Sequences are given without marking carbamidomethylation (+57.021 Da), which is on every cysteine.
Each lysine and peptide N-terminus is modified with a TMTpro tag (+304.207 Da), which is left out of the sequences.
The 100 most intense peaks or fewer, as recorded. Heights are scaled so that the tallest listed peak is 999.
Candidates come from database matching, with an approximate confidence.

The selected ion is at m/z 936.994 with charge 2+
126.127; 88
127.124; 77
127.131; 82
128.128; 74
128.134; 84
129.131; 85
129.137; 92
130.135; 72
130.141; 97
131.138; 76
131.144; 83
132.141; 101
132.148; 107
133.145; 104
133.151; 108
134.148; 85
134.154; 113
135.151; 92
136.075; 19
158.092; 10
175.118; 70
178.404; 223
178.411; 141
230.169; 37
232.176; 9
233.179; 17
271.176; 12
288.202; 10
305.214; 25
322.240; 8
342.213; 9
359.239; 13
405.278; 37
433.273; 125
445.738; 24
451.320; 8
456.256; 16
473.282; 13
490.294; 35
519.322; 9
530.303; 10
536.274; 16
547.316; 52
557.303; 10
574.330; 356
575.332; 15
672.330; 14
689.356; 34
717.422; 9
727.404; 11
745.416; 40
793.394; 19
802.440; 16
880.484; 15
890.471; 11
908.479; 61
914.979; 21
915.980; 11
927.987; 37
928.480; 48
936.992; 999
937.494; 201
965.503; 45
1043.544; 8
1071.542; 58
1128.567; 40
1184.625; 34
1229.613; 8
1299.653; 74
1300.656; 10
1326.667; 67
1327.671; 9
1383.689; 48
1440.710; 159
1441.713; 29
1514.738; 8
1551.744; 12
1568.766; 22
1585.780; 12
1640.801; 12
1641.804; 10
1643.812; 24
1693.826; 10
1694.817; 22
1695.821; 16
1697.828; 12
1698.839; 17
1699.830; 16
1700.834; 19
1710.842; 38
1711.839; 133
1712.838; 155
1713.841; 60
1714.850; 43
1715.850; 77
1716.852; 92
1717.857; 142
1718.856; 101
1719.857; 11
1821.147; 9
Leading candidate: QGGPTYYIDTNALR (0.99)
Modifications: only the fixed ones
Formula: C77[13C]7H130N20[15N]2O26
Cleavages seen: 13 of 13
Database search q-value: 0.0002
From protein: Actin-like protein 6A (ACTL6A, O96019)
Protein positions: 63-76
Organism: Homo sapiens
Precursor neutral mass: 1871.973 Da
Annotation:
| m/z | ion |
|---|---|
| 175.118 | y1 |
| 288.202 | y2 |
| 359.239 | y3 |
| 473.282 | y4 |
| 574.330 | y5 |
| 689.356 | y6 |
| 802.440 | y7 |
| 965.503 | y8 |
| 1128.567 | y9 |
| 1229.613 | y10 |
| 1326.667 | y11 |
| 1383.689 | y12 |
| 1440.710 | y13 |
| 433.273 | b1 |
| 490.294 | b2 |
| 547.316 | b3 |
| 745.416 | b5 |
| 908.479 | b6 |
| 1071.542 | b7 |
| 1184.625 | b8 |
| 1299.653 | b9 |
| 1514.738 | b11 |
| 1585.780 | b12 |
| 158.092 | y1-NH3 |
| 271.176 | y2-NH3 |
| 342.213 | y3-NH3 |
| 456.256 | y4-NH3 |
| 557.303 | y5-NH3 |
| 672.330 | y6-NH3 |
| 727.404 | b5-H2O |
| 890.471 | b6-H2O |
| 1568.766 | b12-NH3 |
| 405.278 | a1 |
| 519.322 | a3 |
| 717.422 | a5 |
| 880.484 | a6 |
| 1043.544 | a7 |
| 927.987 | p-H2O++ |
| 928.480 | p-NH3++ |
| 936.992 | p++ |
| 136.075 | Y immonium |
| 305.214 | cleaved tag |
| 126.127 | tag reporter |
| 127.124 | tag reporter |
| 127.131 | tag reporter |
| 128.128 | tag reporter |
| 128.134 | tag reporter |
| 129.131 | tag reporter |
| 129.137 | tag reporter |
| 130.135 | tag reporter |
| 130.141 | tag reporter |
| 131.138 | tag reporter |
| 131.144 | tag reporter |
| 132.141 | tag reporter |
| 132.148 | tag reporter |
| 133.145 | tag reporter |
| 133.151 | tag reporter |
| 134.148 | tag reporter |
| 134.154 | tag reporter |
| 135.151 | tag reporter |
| 575.332 | y5 isotope |
| 937.494 | p++ isotope |
| 1300.656 | b9 isotope |
| 1327.671 | y11 isotope |
| 1441.713 | y13 isotope |

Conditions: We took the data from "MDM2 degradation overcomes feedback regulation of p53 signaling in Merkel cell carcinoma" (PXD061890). The sample was prepared from Homo sapiens. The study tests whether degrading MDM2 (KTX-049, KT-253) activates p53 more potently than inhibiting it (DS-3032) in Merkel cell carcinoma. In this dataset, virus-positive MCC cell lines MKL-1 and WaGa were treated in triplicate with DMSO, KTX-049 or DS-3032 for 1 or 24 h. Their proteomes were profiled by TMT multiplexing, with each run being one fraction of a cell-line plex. Digest: trypsin. These are HCD spectra acquired on Orbitrap Fusion Lumos.